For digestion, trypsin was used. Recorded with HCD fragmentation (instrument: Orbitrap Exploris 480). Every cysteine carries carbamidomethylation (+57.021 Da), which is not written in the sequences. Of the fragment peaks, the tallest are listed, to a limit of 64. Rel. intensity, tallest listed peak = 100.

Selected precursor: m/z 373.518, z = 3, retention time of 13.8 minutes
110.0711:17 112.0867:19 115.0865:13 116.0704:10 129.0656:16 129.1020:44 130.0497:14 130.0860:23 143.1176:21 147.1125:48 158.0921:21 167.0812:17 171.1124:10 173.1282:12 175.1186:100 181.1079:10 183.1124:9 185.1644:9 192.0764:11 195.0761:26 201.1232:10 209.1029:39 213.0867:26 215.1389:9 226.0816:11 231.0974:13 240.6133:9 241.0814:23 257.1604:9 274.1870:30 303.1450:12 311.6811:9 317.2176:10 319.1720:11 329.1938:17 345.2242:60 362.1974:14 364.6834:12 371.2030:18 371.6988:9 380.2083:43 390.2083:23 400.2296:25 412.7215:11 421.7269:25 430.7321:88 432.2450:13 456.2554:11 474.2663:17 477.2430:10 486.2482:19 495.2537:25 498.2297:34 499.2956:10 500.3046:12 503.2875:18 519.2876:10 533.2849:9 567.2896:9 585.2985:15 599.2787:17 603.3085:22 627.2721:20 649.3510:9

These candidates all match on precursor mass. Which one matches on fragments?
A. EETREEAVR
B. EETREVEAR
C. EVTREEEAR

EETREEAVR, labeled A. Looking at matched b and y ions, we get 8 for A, 6 for B and 2 for C.

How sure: 99%
Ion assignments: 112.0867 = immonium R-NH3, 143.1176 = internal AV-CO, 158.0921 = y1-NH3, 171.1124 = internal AV, 175.1186 = y1, 231.0974 = a2, 241.0814 = b2-H2O, 257.1604 = y2-NH3, 274.1870 = y2, 345.2242 = y3, 371.2030 = y6-H2O²⁺, 371.6988 = y6-NH3²⁺, 380.2083 = y6²⁺, 421.7269 = y7-H2O²⁺, 430.7321 = y7²⁺, 456.2554 = y4-H2O, 474.2663 = y4, 486.2482 = y8-H2O²⁺, 495.2537 = y8²⁺, 498.2297 = b4-H2O, 585.2985 = y5-H2O, 603.3085 = y5, 627.2721 = b5-H2O